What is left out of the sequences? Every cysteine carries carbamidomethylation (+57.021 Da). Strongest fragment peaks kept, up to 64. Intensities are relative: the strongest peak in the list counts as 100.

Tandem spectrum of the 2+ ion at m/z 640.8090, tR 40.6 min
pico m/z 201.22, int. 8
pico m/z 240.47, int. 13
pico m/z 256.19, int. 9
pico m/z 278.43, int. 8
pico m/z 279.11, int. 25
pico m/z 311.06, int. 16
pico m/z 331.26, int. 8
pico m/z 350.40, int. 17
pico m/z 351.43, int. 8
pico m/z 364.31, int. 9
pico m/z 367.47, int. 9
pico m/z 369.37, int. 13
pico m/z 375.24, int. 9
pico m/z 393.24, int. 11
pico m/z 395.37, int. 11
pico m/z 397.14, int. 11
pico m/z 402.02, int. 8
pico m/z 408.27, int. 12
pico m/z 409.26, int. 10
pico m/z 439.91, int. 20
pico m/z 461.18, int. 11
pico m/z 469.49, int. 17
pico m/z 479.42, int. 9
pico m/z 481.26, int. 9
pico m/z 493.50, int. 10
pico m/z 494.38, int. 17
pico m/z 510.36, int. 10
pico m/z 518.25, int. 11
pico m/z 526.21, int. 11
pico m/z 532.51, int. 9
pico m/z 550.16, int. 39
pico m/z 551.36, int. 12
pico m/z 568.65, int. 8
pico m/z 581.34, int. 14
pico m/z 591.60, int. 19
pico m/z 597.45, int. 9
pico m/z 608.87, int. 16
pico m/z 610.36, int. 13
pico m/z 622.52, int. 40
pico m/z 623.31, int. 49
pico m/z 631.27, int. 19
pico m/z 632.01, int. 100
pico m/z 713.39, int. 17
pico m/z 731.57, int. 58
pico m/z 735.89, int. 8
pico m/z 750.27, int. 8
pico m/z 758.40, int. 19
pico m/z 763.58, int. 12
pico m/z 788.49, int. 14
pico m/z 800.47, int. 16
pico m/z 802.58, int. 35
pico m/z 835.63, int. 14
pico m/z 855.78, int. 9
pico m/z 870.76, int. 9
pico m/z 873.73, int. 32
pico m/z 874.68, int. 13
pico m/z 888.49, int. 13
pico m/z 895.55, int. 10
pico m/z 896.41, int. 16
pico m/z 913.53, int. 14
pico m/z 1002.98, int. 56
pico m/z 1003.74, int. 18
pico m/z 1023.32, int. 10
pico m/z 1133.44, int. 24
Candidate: YDEAASYIQSK(+6.02)
Est. probability: 0.99
Calculated mass: 1279.6028 Da; Mass error: +0.5 ppm; Share of listed intensity explained: 43%; Bonds covered: 7 of 10; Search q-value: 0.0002; Protein's organism: Mus musculus; Measured neutral mass: 1279.603 Da; Residues whose order the peaks leave open: Y1-D2, S6-Y7, S10-K11
Peaks accounted for:
ion	m/z
y(2) +SK(+6.02)	240.47
y(4) +IQ	481.26
y(6) +SY	731.57
y(7) +A	802.58
y(7)^2	402.02
y(8) +A	873.73
y(9) +E	1002.98
b(2) +YD	279.11
b(3) +E	408.27
b(4) +A	479.42
b(5) +A	550.16
b(7) +SY	800.47
b(8) +I	913.53
y(3)-H2O	350.40
b(4)-H2O	461.18
b(8)-H2O	895.55
precursor-H2O^2	632.01
y(8) 13C	874.68

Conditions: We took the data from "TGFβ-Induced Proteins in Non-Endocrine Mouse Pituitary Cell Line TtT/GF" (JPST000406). The sample comes from Mus musculus. Sample conditions: strain: TtT/GF; material: cultured cells; silac mix: vehicle (light) and SB431542 TGFβ receptor I inhibitor (heavy); fraction: fraction 3. The digesting enzyme was trypsin. What were the spectra measured on? LTQ Orbitrap. Fragment m/z values are accurate only to about 0.5.